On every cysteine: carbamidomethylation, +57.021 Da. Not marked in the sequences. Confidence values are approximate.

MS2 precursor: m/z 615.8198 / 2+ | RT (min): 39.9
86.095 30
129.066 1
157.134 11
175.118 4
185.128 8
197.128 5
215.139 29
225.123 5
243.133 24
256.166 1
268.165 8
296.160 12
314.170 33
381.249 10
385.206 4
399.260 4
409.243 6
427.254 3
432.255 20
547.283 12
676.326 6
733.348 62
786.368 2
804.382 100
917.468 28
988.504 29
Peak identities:
* 175.118 = y(1)+ +R
* 432.255 = y(4)+ +GSL
* 547.283 = y(5)+ +D
* 676.326 = y(6)+ +E
* 733.348 = y(7)+ +G
* 804.382 = y(8)+ +A
* 917.468 = y(9)+ +I
* 988.504 = y(10)+ +A
* 243.133 = b(2)+ +EL
* 314.170 = b(3)+ +A
* 427.254 = b(4)+ +I
* 786.368 = y(8)-H2O+
* 225.123 = b(2)-H2O+
* 296.160 = b(3)-H2O+
* 409.243 = b(4)-H2O+
* 215.139 = a(2)+
* 399.260 = a(4)+
* 129.066 = int. AG
* 157.134 = int. LA-CO
* 185.128 = int. LA
* 256.166 = int. AIA
* 86.095 = Imm-L/I
ID: ELAIAGEDGSLR
Confidence in the match: very high
Elemental formula: C51H87N15O20; Calculated monoisotopic mass: 1229.6252 Da; Matched intensity: 94%; Bond coverage: 8 of 11; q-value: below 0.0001; Protein match: Elongator complex protein 2 (SMACR_04413, A0A8S8ZPV1); Organism: Sordaria macrospora; Precursor neutral mass: 1229.625 Da; Order taken from the database: E1-L2, G9-L11

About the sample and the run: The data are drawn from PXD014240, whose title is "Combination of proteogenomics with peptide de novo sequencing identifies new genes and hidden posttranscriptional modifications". The biological material was derived from Sordaria macrospora. Conditions of this sample: strain: R19027 (wild type); genotype: wild type; genome: PRJNA391581; material: mycelium; time: 7 days; medium: BMM liquid medium; method: trypsin digestion, pH 8. Digestion protease: trypsin.